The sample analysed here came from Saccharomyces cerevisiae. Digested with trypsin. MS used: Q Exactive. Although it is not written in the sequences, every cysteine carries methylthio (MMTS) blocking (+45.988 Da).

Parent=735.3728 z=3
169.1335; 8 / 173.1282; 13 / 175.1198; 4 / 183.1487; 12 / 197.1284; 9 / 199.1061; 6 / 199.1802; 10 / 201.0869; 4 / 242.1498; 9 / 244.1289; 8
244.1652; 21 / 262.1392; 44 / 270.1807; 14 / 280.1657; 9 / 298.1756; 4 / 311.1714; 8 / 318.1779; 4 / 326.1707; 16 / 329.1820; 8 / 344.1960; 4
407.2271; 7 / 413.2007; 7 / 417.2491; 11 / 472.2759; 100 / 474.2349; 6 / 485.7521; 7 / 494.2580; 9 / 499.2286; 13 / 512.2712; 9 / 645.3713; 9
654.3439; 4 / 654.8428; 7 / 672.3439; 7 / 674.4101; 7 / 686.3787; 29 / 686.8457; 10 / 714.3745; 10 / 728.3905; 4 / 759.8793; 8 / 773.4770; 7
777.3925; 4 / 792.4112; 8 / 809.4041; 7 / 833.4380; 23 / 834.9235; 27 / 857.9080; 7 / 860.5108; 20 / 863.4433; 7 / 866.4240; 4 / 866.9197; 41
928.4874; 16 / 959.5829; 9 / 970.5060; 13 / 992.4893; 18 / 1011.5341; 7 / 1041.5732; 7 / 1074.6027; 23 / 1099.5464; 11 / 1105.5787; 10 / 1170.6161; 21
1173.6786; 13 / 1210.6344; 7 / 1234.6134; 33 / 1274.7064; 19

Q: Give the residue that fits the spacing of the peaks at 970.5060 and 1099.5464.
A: The gap is 129.0404, which matches glutamate (E), residue mass 129.0426.

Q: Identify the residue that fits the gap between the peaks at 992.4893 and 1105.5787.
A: Difference 113.0894, in line with leucine or isoleucine (L/I) (residue mass 113.0841).

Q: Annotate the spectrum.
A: {"y4": 472.2759, "y2": 262.1392, "b14²⁺": 866.9197, "b10": 1234.6134, "y6": 686.3787, "y7": 833.4380, "b10-CH4SO": 1170.6161, "b8": 992.4893, "internal DPL": 326.1707, "b8-CH4SO": 928.4874, "internal HFVD": 499.2286, "y8": 970.5060, "y9": 1099.5464, "b9": 1105.5787, "b5": 645.3713, "y2-H2O": 244.1289, "b6": 792.4112, "b12²⁺": 759.8793, "b13²⁺": 809.4041, "y8²⁺": 485.7521, "b9-CH4SO": 1041.5732, "b7": 863.4433, "b14-H2O²⁺": 857.9080, "internal AE": 201.0869}

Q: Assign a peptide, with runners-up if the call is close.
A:
#1 VREFLM[Oxidation]AEIEHFVDPLDK 99%

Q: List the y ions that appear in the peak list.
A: y2, y4, y6, y7, y8 and y9.

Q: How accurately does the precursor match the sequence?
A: With a calculated m/z of 735.3734, the error comes to -0.8 ppm.